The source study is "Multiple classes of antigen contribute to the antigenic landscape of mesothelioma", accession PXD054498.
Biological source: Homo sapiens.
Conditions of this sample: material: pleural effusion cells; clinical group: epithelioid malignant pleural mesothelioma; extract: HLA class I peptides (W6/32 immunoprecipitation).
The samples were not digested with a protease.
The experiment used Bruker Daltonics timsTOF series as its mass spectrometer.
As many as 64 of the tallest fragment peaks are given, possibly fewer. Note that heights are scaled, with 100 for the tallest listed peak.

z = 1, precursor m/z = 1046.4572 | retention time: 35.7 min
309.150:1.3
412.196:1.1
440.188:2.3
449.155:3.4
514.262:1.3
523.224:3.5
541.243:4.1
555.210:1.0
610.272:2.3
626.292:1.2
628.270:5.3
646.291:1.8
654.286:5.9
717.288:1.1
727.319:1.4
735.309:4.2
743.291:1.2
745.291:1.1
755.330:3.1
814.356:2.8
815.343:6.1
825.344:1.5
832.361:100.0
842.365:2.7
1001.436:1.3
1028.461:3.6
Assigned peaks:
- 735.31: y6
- 832.36: y7 +P
- 654.29: b6
- 755.33: b7 +T
- 842.37: b8 +S
- 814.36: y7-H2O
- 815.34: y7-NH3
- 825.34: b8-NH3
- 626.29: a6
- 309.15: int PPN
- 440.19: int PPNM
- 541.24: int PPNMT
- 628.27: int PPNMTS
Ranking:
* DVPPNMTSW, 99%
PTMs: none
Precursor mass error: -3.8 ppm
Intensity explained: 85%
Bond coverage: 5 of 8
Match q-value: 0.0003
From protein: Anaphase-promoting complex subunit 1 (ANAPC1, Q9H1A4)
Protein's organism: Homo sapiens